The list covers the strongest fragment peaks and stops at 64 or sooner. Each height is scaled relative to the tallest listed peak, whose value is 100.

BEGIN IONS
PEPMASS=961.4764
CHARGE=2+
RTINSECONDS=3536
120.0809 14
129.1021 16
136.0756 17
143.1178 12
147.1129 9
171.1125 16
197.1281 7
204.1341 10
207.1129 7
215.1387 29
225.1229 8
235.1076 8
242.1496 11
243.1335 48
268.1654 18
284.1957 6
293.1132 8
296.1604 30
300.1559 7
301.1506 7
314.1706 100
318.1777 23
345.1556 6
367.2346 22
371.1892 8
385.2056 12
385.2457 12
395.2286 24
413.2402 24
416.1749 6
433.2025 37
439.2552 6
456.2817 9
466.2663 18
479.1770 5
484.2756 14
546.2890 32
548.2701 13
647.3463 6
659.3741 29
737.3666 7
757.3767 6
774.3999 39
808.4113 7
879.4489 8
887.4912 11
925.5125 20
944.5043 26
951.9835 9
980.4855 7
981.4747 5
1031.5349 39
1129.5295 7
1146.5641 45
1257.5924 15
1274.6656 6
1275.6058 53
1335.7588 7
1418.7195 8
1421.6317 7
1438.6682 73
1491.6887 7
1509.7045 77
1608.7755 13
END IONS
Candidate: ELAVAYEDSGIDLLDNGK
Conf.: high
PTMs: none; Error: +3.4 ppm; Explained intensity: 84%; Bond coverage: 16 of 17; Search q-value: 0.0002; Neutral mass: 1920.938 Da; Order not shown by the fragments: E1-L2
Explained peaks: 129.1021 -> y1-H2O+; 136.0756 -> Imm-Y; 143.1178 -> int(AV-CO); 147.1129 -> y1+; 171.1125 -> int(AV); 204.1341 -> y2+; 207.1129 -> int(AY-CO); 215.1387 -> a2+; 225.1229 -> b2-H2O+; 235.1076 -> int(AY); 242.1496 -> int(AVA); 243.1335 -> b2+; 284.1957 -> int(LAV); 293.1132 -> int(YE); 296.1604 -> b3-H2O+; 301.1506 -> y3-NH3+; 314.1706 -> b3+; 318.1777 -> y3+; 385.2457 -> a4+; 395.2286 -> b4-H2O+; 413.2402 -> b4+; 416.1749 -> y4-NH3+; 433.2025 -> y4+; 456.2817 -> a5+; 466.2663 -> b5-H2O+; 479.1770 -> int(AYED); 484.2756 -> b5+; 546.2890 -> y5+; 647.3463 -> b6+; 659.3741 -> y6+; 757.3767 -> y7-NH3+; 774.3999 -> y7+; 887.4912 -> y8+; 944.5043 -> y9+; 1031.5349 -> y10+; 1129.5295 -> y11-NH3+; 1146.5641 -> y11+; 1257.5924 -> y12-H2O+; 1275.6058 -> y12+; 1421.6317 -> y13-NH3+; 1438.6682 -> y13+; 1491.6887 -> y14-H2O+; 1509.7045 -> y14+; 1608.7755 -> y15+

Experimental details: Protease for the digest: trypsin. How were the ions fragmented? By HCD.